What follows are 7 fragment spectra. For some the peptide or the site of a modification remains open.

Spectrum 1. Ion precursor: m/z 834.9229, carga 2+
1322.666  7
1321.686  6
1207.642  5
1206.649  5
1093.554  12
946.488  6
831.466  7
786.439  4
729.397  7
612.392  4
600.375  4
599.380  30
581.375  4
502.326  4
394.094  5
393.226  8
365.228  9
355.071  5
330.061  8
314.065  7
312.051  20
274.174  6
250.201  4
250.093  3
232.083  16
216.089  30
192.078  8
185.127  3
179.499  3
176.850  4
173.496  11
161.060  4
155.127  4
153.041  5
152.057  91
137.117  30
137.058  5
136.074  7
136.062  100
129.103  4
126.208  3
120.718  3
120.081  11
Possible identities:
1. LK(+8.01)DLFDYS(+79.97)PPLHK(+8.01) (confident, 99%)
Labelled peaks:
mz,ion
155.127,y1
502.326,y4
599.380,y5
250.201,b2
365.228,b3
137.117,y1-H2O
274.174,y2-H2O
831.466,y7-H3PO4
946.488,y8-H3PO4
1093.554,y9-H3PO4
1206.649,y10-H3PO4
729.397,y12-H3PO4(2+)
120.081,imm. F
136.074,imm. Y
600.375,y5 isotope
1207.642,y10-H3PO4 isotope

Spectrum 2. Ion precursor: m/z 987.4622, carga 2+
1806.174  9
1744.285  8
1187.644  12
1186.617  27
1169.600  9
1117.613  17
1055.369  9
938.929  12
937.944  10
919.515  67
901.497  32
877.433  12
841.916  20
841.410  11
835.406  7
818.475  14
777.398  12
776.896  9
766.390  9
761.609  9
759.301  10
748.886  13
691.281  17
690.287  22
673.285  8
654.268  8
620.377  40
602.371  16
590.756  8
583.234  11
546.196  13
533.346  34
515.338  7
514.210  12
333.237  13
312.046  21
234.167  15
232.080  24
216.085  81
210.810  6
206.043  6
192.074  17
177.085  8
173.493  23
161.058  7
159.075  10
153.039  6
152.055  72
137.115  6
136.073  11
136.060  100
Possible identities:
1. K(+8.01)PVTVSPTTPTS(+79.97)PTEGEAS (confident, 98%)
Labelled peaks:
mz,ion
177.085,y2
690.287,y7
1055.369,y10
234.167,b2
333.237,b3
533.346,b5
620.377,b6
818.475,b8
919.515,b9
1117.613,b11
159.075,y2-H2O
759.301,y8-H3PO4
515.338,b5-H2O
602.371,b6-H2O
901.497,b9-H2O
1186.617,b12-H3PO4
514.210,int PTEGE
691.281,y7 isotope

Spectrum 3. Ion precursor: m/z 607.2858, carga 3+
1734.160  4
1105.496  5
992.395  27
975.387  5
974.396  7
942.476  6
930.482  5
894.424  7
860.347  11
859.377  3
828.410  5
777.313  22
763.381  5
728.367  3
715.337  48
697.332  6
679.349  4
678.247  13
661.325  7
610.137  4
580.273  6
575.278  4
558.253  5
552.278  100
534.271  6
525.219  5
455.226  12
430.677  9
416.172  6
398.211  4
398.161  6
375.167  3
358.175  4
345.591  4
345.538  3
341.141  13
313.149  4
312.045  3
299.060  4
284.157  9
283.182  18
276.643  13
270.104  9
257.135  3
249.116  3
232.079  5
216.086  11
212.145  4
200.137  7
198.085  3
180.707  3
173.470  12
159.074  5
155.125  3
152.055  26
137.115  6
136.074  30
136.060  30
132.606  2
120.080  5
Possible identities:
1. K(+8.01)TS(+79.97)ASDVTNIYPGDAGK(+8.01) (tentative, 40%)
2. K(+8.01)TSAS(+79.97)DVTNIYPGDAGK(+8.01) (doubtful, 35%)
3. K(+8.01)T(+79.97)SASDVTNIYPGDAGK(+8.01) (doubtful, 20%)
These differ only in where the modification sits.
Labelled peaks (first sequence):
mz,ion
155.125,y1
212.145,y2
283.182,y3
398.211,y4
455.226,y5
552.278,y6
276.643,y6(2+)
715.337,y7
358.175,y7(2+)
828.410,y8
942.476,y9
678.247,b6
777.313,b7
992.395,b9
1105.496,b10
137.115,y1-H2O
534.271,y6-H2O
697.332,y7-H2O
580.273,b6-H3PO4
679.349,b7-H3PO4
860.347,b8-H2O
430.677,b8-H2O(2+)
894.424,b9-H3PO4
974.396,b9-H2O
975.387,b9-NH3
159.074,int AS
270.104,int PGD
341.141,int PGDA
398.161,int PGDAG
136.074,imm. Y

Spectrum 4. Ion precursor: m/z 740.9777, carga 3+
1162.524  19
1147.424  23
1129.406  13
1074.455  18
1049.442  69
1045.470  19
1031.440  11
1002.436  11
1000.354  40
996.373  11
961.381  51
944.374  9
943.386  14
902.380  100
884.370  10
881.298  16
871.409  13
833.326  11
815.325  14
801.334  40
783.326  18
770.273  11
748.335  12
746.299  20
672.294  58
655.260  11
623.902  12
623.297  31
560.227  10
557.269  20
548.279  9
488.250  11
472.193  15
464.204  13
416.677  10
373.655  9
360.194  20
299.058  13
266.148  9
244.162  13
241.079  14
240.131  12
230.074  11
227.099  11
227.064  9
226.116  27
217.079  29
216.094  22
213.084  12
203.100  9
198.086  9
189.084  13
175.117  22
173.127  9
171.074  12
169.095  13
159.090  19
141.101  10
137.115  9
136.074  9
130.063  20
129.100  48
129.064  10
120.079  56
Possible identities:
1. NDKDSWSQLFTEDS(+79.97)QGQR (confident, 99%)
Labelled peaks:
mz,ion
175.117,y1
360.194,y3
488.250,y4
655.260,y5
770.273,y6
1000.354,y8
1147.424,y9
230.074,b2
560.227,b5
746.299,b6
373.655,b6(2+)
833.326,b7
961.381,b8
1074.455,b9
557.269,y5-H3PO4
672.294,y6-H3PO4
801.334,y7-H3PO4
881.298,y7-H2O
902.380,y8-H3PO4
1049.442,y9-H3PO4
1129.406,y9-H2O
1162.524,y10-H3PO4
171.074,b3-NH3(2+)
815.325,b7-H2O
943.386,b8-H2O
944.374,b8-NH3
472.193,b8-H2O(2+)
198.086,int SQ-H2O
216.094,int SQ
120.079,imm. F
159.090,imm. W

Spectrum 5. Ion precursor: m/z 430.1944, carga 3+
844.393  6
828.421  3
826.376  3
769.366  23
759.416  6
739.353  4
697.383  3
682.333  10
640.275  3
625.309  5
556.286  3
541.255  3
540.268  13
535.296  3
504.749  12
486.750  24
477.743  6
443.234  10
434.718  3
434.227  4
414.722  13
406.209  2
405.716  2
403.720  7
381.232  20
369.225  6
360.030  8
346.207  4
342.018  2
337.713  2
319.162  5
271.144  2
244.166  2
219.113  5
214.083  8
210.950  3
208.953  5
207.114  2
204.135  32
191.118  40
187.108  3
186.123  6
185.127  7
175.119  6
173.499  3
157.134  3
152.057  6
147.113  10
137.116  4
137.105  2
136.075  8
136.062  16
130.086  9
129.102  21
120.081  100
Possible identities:
1. AFSGS(+79.97)GNRLDGK (confident, 98%)
Labelled peaks:
mz,ion
147.113,y1
204.135,y2
319.162,y3
759.416,y7
219.113,b2
129.102,y1-H2O
130.086,y1-NH3
186.123,y2-H2O
187.108,y2-NH3
414.722,y8-H3PO4(2+)
443.234,y9-H3PO4(2+)
486.750,y10-H3PO4(2+)
191.118,a2
120.081,imm. F

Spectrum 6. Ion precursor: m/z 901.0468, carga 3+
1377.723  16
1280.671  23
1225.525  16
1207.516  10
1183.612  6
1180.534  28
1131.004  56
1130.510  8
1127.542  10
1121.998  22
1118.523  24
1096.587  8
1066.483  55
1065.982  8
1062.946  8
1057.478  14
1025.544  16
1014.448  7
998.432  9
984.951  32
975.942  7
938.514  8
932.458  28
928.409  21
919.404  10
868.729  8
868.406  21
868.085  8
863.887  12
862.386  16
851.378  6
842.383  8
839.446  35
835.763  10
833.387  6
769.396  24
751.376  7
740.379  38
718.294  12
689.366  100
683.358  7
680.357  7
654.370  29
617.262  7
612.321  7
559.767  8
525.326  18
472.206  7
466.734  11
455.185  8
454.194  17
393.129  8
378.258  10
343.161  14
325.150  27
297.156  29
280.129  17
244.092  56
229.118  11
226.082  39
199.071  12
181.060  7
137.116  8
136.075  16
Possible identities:
1. ENVEYIER(+10.01)EES(+79.97)DGEYDEFGR(+10.01)K(+8.01) (confident, 99%)
Labelled peaks:
mz,ion
378.258,y3
525.326,y4
654.370,y5
769.396,y6
932.458,y7
466.734,y7(2+)
1118.523,y9
559.767,y9(2+)
244.092,b2
343.161,b3
472.206,b4
137.116,y1-H2O
863.887,y14-H3PO4(2+)
928.409,y15-H3PO4(2+)
984.951,y16-H3PO4(2+)
1066.483,y17-H3PO4(2+)
1131.004,y18-H3PO4(2+)
1180.534,y19-H3PO4(2+)
226.082,b2-H2O
325.150,b3-H2O
454.194,b4-H2O
229.118,int VE
136.075,imm. Y

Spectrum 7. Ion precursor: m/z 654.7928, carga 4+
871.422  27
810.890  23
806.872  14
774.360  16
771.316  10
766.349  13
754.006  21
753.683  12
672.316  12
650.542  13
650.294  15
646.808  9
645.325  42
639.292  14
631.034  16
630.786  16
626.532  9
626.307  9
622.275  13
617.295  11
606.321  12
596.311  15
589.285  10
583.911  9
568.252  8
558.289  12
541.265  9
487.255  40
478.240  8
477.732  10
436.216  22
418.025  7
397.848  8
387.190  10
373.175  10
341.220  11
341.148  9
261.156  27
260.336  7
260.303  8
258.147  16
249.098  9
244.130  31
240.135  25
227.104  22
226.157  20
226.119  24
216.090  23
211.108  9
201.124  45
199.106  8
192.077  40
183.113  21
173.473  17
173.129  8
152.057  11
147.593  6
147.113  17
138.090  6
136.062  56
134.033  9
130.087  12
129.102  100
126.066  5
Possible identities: unknown

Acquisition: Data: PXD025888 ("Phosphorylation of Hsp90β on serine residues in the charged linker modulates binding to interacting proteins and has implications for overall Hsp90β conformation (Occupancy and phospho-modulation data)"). Biological source: Homo sapiens. The instrument in this experiment was Orbitrap Fusion.